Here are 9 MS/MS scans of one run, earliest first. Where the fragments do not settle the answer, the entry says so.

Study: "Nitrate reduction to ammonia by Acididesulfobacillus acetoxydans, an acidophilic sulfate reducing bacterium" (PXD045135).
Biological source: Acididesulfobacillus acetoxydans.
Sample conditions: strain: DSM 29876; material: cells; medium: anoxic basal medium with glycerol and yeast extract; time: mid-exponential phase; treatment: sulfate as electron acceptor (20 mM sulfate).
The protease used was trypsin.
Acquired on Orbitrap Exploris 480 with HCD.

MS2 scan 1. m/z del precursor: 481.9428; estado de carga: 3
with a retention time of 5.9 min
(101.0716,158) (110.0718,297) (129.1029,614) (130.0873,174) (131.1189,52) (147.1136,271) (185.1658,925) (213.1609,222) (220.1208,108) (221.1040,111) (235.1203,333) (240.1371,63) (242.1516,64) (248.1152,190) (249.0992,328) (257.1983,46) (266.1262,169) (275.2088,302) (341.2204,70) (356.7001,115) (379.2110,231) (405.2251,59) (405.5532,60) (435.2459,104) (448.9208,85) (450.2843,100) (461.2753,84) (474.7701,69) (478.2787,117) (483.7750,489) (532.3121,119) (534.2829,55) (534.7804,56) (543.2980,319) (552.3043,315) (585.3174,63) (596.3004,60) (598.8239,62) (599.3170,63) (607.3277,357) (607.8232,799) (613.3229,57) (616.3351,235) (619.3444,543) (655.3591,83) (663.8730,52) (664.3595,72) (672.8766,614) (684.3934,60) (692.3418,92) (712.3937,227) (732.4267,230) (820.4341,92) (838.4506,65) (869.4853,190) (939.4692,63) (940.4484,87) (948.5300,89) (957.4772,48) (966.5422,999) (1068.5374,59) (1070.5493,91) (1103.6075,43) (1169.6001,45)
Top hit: VLQHPHISAGEKK [secure]
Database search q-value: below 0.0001
Source protein: ATP synthase subunit delta (atpH, A0A8S0W6C7)
Neutral mass: 1442.807 Da
Identified fragments: 101.0716 -> immonium Q; 110.0718 -> immonium H; 129.1029 -> y1-H2O; 130.0873 -> y1-NH3; 147.1136 -> y1; 185.1658 -> a2; 213.1609 -> b2; 235.1203 -> int HP; 242.1516 -> int LQ; 257.1983 -> y2-H2O; 266.1262 -> int QH; 275.2088 -> y2; 341.2204 -> b3; 356.7001 -> b6++; 379.2110 -> int LQH; 435.2459 -> y8++; 448.9208 -> y12+++; 450.2843 -> a4; 461.2753 -> y4; 474.7701 -> y9-H2O++; 478.2787 -> b4; 483.7750 -> y9++; 532.3121 -> y5; 543.2980 -> y10-H2O++; 552.3043 -> y10++; 607.3277 -> y11-H2O++; 607.8232 -> y11-NH3++; 616.3351 -> y11++; 619.3444 -> y6; 663.8730 -> y12-H2O++; 664.3595 -> y12-NH3++; 672.8766 -> y12++; 684.3934 -> a6; 712.3937 -> b6; 732.4267 -> y7; 869.4853 -> y8; 948.5300 -> y9-H2O; 966.5422 -> y9; 1103.6075 -> y10

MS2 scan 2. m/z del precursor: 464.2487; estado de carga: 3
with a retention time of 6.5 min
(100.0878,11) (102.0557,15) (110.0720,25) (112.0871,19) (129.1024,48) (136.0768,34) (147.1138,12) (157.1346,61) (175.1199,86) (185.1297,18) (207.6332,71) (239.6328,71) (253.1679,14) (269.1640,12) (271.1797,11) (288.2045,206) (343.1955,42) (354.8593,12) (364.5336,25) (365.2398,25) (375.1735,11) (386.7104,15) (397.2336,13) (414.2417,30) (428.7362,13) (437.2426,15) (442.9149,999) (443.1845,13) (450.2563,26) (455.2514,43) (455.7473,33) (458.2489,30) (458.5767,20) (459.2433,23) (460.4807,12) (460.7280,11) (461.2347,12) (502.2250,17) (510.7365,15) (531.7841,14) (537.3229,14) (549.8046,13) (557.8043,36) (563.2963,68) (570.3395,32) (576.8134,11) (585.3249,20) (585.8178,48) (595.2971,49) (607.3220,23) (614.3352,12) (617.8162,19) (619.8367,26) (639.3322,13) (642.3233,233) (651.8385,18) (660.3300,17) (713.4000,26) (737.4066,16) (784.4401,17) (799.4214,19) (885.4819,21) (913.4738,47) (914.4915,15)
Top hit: ALDRVSAAEM(ox)RR [probable]
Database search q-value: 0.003
Source protein: Carbamate kinase (DEACI_0288, A0A8S0XD03)
Neutral mass: 1389.724 Da
Identified fragments: 102.0557 -> immonium E; 112.0871 -> immonium R-NH3; 157.1346 -> a2; 175.1199 -> y1; 185.1297 -> b2; 207.6332 -> y3-CH4SO++; 239.6328 -> y3++; 269.1640 -> b5-H2O++; 364.5336 -> y9+++; 442.9149 -> p-CH4SO+++; 458.2489 -> p-H2O+++; 458.5767 -> p-NH3+++; 459.2433 -> y8-H2O++; 461.2347 -> y3-NH3; 537.3229 -> b5-H2O; 595.2971 -> y10-NH3++; 651.8385 -> y11-NH3++; 660.3300 -> y5-H2O; 713.4000 -> b7; 784.4401 -> b8; 885.4819 -> a9; 913.4738 -> b9

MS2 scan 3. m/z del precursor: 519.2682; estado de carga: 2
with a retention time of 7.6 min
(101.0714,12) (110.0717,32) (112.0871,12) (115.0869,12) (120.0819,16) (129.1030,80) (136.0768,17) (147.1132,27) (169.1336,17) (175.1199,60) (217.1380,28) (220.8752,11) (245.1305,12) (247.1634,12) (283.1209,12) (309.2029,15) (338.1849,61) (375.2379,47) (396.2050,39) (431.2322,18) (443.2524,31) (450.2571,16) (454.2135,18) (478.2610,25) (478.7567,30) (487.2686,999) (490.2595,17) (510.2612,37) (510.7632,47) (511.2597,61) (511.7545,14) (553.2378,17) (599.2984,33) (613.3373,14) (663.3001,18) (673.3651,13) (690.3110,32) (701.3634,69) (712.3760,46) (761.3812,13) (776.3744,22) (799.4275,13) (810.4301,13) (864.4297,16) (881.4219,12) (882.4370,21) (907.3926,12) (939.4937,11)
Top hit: LMM(ox)RDLSR [favoured] or LM(ox)MRDLSR [outside chance]
The site of the modification is ambiguous.
Source protein: 3-deoxy-8-phosphooctulonate synthase/3-deoxy-7-phosphoheptulonate synthase (DEACI_2591, A0A8S0WZM3)
Neutral mass: 1036.522 Da
Identified fragments (top candidate): 112.0871 -> immonium R-NH3; 175.1199 -> y1; 217.1380 -> a2; 245.1305 -> b2; 375.2379 -> y3; 454.2135 -> y7-NH3++; 487.2686 -> p-CH4SO++; 490.2595 -> y4; 510.2612 -> p-H2O++; 510.7632 -> p-H2O++ iso1; 599.2984 -> b5-CH4SO; 663.3001 -> b5; 712.3760 -> b6-CH4SO; 776.3744 -> b6

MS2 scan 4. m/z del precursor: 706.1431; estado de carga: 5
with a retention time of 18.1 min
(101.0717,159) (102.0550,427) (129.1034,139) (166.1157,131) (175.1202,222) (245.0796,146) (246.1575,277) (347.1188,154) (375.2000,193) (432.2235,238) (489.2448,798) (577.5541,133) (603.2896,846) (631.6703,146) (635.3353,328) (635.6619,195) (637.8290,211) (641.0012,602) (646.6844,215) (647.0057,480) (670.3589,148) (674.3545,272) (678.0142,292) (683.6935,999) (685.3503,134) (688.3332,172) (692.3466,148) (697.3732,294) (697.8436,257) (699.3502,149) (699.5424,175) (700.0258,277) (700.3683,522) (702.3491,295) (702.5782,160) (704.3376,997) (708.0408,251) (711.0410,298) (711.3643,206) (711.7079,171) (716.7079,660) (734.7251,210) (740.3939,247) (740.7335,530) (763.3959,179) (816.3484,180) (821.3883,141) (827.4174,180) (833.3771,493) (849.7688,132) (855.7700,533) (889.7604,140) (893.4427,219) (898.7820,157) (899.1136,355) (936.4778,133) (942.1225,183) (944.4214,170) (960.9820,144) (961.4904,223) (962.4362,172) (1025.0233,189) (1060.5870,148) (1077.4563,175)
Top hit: QSSRPGRDAEEKIAQGPLQVASGSDEETNGGEAR [probable]
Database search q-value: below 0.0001
Source protein: Translation initiation factor IF-2 (infB, A0A8S0W4N6)
Neutral mass: 3525.679 Da
Identified fragments: 101.0717 -> a1; 102.0550 -> immonium E; 175.1202 -> y1; 245.0796 -> int DE; 246.1575 -> y2; 375.2000 -> y3; 432.2235 -> y4; 489.2448 -> y5; 603.2896 -> y6; 641.0012 -> b18+++; 683.6935 -> b19+++; 704.3376 -> y7; 716.7079 -> b20+++; 740.3939 -> b21+++; 740.7335 -> b21+++ iso1; 763.3959 -> b14++; 816.3484 -> y8-NH3; 827.4174 -> b15++; 833.3771 -> y8; 855.7700 -> b25+++; 898.7820 -> b26+++; 899.1136 -> b26+++ iso1; 944.4214 -> y9-H2O; 962.4362 -> y9; 1025.0233 -> b19++; 1077.4563 -> y10

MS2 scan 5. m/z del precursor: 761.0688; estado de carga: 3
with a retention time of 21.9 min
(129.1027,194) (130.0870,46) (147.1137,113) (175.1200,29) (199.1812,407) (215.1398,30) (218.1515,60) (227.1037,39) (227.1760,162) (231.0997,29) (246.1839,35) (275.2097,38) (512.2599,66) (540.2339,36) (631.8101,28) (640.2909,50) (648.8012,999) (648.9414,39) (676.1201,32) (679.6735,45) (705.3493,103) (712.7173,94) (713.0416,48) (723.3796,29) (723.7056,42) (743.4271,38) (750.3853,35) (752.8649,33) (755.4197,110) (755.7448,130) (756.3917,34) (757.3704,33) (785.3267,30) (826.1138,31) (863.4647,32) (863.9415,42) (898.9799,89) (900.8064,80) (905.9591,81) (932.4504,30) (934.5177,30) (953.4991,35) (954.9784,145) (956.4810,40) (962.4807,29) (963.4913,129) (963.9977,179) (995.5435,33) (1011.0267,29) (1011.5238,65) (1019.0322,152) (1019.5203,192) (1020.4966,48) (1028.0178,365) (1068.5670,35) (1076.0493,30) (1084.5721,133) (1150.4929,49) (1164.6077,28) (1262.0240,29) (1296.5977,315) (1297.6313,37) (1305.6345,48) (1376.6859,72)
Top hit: ILEEADEETKKEYSDILKK [probable]
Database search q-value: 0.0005
Source protein: Universal stress protein (DEACI_1018, A0A8S0Y263)
Neutral mass: 2280.185 Da
Identified fragments: 129.1027 -> y1-H2O; 130.0870 -> y1-NH3; 147.1137 -> y1; 199.1812 -> a2; 227.1760 -> b2; 275.2097 -> y2; 723.3796 -> y18+++; 863.4647 -> y14++; 898.9799 -> y15++; 954.9784 -> y16-NH3++; 963.4913 -> y16++; 963.9977 -> y16++ iso1; 995.5435 -> y8; 1019.5203 -> y17-NH3++; 1028.0178 -> y17++; 1076.0493 -> y18-NH3++; 1084.5721 -> y18++

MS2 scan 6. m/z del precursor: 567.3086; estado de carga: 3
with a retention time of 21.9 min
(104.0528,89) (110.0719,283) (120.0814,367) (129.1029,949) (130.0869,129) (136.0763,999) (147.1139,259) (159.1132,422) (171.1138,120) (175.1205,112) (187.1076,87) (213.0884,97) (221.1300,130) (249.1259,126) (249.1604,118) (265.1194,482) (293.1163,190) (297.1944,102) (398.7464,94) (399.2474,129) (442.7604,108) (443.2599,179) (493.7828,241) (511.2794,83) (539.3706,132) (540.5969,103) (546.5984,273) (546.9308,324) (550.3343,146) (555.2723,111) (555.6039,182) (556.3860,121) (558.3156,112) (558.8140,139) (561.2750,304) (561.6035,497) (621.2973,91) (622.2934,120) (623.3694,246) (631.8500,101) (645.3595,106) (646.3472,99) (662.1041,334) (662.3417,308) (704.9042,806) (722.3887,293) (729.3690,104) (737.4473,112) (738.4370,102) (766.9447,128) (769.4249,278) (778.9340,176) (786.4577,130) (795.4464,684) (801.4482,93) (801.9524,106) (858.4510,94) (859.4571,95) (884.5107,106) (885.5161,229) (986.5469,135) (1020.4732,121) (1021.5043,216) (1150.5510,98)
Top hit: KEWDKLSPAIEEVR [uncertain]
Neutral mass: 1698.904 Da
Identified fragments: 175.1205 -> y1; 645.3595 -> y5; 795.4464 -> y7-H2O

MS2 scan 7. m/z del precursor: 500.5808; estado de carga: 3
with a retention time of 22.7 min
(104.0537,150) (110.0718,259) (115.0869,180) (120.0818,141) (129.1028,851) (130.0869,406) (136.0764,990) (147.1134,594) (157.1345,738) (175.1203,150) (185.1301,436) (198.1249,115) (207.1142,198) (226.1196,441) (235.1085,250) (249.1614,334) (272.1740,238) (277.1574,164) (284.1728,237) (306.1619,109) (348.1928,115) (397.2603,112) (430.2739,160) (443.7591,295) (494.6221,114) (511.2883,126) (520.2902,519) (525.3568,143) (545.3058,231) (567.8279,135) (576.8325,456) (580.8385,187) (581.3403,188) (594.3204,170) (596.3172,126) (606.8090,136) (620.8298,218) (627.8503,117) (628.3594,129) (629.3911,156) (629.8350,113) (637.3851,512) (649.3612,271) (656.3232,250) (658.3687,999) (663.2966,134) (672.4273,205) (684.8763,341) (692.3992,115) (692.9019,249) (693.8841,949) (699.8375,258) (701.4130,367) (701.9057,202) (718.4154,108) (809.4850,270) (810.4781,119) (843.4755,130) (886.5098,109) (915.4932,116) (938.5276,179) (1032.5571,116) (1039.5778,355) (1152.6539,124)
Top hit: TSVMRVYPMEMR [probable]
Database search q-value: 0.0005
Source protein: Sulfate adenylyltransferase (sat, A0A8S0WL52)
Neutral mass: 1498.721 Da
Identified fragments: 104.0537 -> immonium M; 136.0764 -> immonium Y; 175.1203 -> y1; 306.1619 -> y2; 656.3232 -> y10++; 663.2966 -> y5; 699.8375 -> y11++
Probably co-isolated: IAYLTEHFKLHK/3 at m/z 500.62, with 147.1134 -> y1; 185.1301 -> b2; 284.1728 -> y2; 348.1928 -> b3; 809.4850 -> y6; 938.5276 -> y7; 1152.6539 -> y9

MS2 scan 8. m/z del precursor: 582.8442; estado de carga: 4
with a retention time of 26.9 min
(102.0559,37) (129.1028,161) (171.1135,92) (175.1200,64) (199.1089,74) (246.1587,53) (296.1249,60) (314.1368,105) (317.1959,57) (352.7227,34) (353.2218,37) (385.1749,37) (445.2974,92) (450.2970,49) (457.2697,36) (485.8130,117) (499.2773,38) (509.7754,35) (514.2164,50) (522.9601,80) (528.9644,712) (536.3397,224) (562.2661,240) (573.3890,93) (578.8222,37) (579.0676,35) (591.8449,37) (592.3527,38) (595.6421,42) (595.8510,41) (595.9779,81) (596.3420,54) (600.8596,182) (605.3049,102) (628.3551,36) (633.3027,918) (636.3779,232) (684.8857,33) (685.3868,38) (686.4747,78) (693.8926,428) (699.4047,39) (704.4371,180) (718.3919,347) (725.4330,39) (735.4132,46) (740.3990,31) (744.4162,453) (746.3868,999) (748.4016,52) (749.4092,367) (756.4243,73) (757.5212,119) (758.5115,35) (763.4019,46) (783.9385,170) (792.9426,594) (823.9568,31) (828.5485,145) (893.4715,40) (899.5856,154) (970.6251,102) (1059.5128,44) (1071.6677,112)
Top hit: VRVTGDKSNKVNVNIPFSLIK [uncertain]
Neutral mass: 2327.348 Da
Identified fragments: 129.1028 -> y1-H2O; 352.7227 -> y6++; 699.4047 -> b13++; 704.4371 -> y6; 756.4243 -> b7
Probably co-isolated: RFEEALPTDAETAAAALKKAAR/4 at m/z 583.32, with 175.1200 -> y1; 317.1959 -> y3; 562.2661 -> b4; 633.3027 -> b5; 746.3868 -> b6; 1059.5128 -> b9; 1071.6677 -> y11

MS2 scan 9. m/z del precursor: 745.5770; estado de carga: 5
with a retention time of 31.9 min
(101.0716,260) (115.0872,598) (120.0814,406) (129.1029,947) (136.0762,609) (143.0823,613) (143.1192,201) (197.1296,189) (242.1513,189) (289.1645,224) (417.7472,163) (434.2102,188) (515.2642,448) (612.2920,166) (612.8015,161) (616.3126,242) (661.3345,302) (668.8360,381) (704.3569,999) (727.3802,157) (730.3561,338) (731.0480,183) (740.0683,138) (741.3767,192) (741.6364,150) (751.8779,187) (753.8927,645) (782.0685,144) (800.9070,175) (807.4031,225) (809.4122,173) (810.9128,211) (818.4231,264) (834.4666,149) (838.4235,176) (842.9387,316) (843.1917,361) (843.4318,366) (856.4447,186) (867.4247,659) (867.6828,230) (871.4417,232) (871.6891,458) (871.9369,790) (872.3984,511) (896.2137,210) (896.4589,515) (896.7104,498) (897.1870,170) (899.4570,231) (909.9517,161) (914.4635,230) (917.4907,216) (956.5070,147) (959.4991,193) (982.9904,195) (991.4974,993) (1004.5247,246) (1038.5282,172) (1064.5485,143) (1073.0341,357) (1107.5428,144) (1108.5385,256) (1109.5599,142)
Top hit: AAVNEQTYKDFLAKYPSYQVALDQLHNTPENR [secure]
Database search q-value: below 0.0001
Source protein: Bacterial extracellular solute-binding protein (DEACI_1310, A0A8S0XVX2)
Neutral mass: 3722.849 Da
Identified fragments: 101.0716 -> immonium Q; 115.0872 -> a2; 120.0814 -> immonium F; 136.0762 -> immonium Y; 143.0823 -> b2; 242.1513 -> b3; 289.1645 -> y2; 434.2102 -> y7++; 515.2642 -> y4; 612.2920 -> y10++; 616.3126 -> y5; 661.3345 -> y17+++; 668.8360 -> y11++; 704.3569 -> y12++; 730.3561 -> y6; 753.8927 -> y13++; 782.0685 -> y20+++; 809.4122 -> y14-NH3++; 867.4247 -> y7; 871.9369 -> b15++; 899.4570 -> y15++; 982.9904 -> y17-NH3++; 991.4974 -> y17++; 1073.0341 -> y18++; 1109.5599 -> b19++